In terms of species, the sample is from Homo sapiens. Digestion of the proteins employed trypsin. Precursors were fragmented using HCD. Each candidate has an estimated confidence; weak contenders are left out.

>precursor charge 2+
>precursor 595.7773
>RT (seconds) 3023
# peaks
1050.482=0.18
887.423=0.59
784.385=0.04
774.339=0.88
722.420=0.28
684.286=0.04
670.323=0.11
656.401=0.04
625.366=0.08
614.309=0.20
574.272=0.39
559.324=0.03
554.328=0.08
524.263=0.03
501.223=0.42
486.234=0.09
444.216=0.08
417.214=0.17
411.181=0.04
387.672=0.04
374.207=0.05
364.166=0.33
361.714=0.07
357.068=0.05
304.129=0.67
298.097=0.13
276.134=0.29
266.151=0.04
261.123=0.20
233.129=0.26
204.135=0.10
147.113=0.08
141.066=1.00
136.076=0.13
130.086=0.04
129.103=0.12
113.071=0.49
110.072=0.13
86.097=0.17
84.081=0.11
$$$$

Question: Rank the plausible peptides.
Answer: (+43.01)-PYLC(+57.02)IHC(+57.02)GK
Estimated probability: 99%

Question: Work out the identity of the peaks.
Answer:
  147.113 y(1)
  204.135 y(2)
  364.166 y(3)
  501.223 y(4)
  614.309 y(5)
  774.339 y(6)
  387.672 y(6)(2+)
  887.423 y(7)
  444.216 y(7)(2+)
  1050.482 y(8)
  141.066 b(1)
  304.129 b(2)
  417.214 b(3)
  129.103 y(1)-H2O
  130.086 y(1)-NH3
  113.071 a(1)
  276.134 a(2)
  298.097 int. HC(+57.02)
  411.181 int. C(+57.02)IH
  524.263 int. LC(+57.02)IH
  84.081 imm(K-NH3)
  86.097 imm(L/I)
  110.072 imm(H)
  136.076 imm(Y)

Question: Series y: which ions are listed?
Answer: y1, y2, y3, y4, y5, y6, y7 and y8.

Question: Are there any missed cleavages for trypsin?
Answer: No missed cleavages.